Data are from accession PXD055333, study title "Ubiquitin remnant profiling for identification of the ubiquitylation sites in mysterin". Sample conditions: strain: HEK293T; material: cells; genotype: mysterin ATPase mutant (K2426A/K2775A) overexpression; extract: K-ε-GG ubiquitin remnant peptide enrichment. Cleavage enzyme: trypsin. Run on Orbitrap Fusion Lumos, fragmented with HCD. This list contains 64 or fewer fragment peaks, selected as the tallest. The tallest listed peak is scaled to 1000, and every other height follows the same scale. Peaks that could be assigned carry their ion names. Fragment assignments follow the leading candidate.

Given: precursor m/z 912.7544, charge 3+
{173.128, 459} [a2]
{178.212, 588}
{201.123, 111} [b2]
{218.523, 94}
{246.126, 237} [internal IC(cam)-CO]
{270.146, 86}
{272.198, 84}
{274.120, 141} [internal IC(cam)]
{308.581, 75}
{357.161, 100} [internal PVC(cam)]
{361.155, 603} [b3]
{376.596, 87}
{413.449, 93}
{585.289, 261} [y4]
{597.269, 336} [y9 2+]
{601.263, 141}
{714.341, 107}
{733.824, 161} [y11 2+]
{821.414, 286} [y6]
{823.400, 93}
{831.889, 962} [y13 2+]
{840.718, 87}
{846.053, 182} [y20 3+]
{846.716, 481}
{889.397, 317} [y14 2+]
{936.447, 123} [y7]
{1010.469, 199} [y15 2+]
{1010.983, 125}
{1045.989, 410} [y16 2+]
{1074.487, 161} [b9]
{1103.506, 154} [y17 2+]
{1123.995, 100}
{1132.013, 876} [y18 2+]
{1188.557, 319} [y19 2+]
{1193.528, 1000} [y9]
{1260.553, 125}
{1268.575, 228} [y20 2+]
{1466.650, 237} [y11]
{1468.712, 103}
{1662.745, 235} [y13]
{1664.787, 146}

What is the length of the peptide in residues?
Residues: 22.

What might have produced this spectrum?
SIC(cam)LGDAK(gg)DPVC(cam)LPC(cam)DHVHC(cam)LR, 0.99